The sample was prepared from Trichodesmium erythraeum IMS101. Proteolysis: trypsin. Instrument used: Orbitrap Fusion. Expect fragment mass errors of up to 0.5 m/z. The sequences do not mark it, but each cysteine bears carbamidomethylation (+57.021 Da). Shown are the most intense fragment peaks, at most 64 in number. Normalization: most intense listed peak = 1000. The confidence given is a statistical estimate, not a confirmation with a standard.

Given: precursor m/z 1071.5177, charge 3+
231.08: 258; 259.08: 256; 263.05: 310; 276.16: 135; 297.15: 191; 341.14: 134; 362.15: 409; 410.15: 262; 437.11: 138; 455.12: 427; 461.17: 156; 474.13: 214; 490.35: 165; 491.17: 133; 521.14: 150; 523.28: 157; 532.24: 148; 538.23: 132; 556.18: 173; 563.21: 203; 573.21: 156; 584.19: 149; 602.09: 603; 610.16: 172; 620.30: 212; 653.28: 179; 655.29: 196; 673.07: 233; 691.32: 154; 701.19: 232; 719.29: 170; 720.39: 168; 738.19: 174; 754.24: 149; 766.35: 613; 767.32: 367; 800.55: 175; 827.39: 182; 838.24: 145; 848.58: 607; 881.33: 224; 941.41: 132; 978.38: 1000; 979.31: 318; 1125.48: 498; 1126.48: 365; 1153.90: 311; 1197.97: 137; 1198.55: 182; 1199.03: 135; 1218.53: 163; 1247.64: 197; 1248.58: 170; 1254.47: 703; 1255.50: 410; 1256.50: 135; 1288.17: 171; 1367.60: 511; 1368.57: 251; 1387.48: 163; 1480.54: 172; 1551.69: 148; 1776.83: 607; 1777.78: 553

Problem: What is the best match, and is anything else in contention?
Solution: EEVDM[+15.9949]VVANTGFKPGAALIEFPDNWQYR
Assignment confidence: 99%
Other candidates: none

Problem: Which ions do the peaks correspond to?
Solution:
a2	231.08
b2	259.08
b4-18	455.12
y8(2+)	563.21
b5-18	602.09
b5	620.30
b6-18	701.19
b6	719.29
y5	766.35
y6	881.33
y7	978.38
y7 M+1	979.31
y8	1125.48
y8 M+1	1126.48
y21(2+)	1198.55
y22(2+)	1247.64
y9	1254.47
y9 M+1	1255.50
y23-18(2+)	1288.17
y10	1367.60
y10 M+1	1368.57
y11	1480.54
y12	1551.69
y15	1776.83
y15 M+1	1777.78

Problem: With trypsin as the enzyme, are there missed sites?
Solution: The peptide contains none.

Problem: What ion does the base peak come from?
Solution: The peak at m/z 978.38 comes from y7, that is, the last 7 residues (PDNWQYR), charge 1+.